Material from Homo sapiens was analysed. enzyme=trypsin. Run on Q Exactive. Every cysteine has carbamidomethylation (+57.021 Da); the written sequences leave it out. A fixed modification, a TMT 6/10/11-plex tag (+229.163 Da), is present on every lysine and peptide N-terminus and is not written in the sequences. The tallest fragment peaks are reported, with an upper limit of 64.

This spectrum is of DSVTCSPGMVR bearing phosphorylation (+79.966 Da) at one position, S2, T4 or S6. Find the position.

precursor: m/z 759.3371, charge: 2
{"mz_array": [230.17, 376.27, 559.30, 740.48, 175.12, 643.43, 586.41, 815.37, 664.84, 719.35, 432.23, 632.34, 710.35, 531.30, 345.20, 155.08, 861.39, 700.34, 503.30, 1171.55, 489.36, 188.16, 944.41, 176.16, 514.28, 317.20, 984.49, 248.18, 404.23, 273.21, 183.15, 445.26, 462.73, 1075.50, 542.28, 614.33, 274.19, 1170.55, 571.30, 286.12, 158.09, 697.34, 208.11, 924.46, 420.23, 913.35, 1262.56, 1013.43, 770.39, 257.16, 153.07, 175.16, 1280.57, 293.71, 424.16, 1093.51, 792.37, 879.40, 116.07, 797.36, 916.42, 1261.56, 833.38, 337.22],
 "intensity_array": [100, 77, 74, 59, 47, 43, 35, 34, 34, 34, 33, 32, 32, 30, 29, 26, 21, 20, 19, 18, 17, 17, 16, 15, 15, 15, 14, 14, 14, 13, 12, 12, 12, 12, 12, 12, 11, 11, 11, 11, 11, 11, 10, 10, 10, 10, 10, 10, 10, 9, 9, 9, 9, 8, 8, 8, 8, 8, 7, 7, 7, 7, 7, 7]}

Ion evidence (b4 at 632.34 and b5 at 792.37) fits S6, not T4. Agreement with b2 at 432.23, b3 at 531.30 and b4 at 632.34 is found for S6 but not for S2. The modification is placed on S6, which gives DSVTCS(ph)PGMVR.

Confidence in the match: 99%
Fragment assignments:
175.12 → y1
274.19 → y2
559.30 → y5
345.20 → b1
432.23 → b2
531.30 → b3
632.34 → b4
792.37 → b5
158.09 → y1-NH3
257.16 → y2-NH3
542.28 → y5-NH3
1075.50 → y10-H3PO4
614.33 → b4-H2O
861.39 → b6-H3PO4
317.20 → a1
404.23 → a2
503.30 → a3
710.35 → prec-H3PO4^2
286.12 → int(PGM)
230.17 → whole tag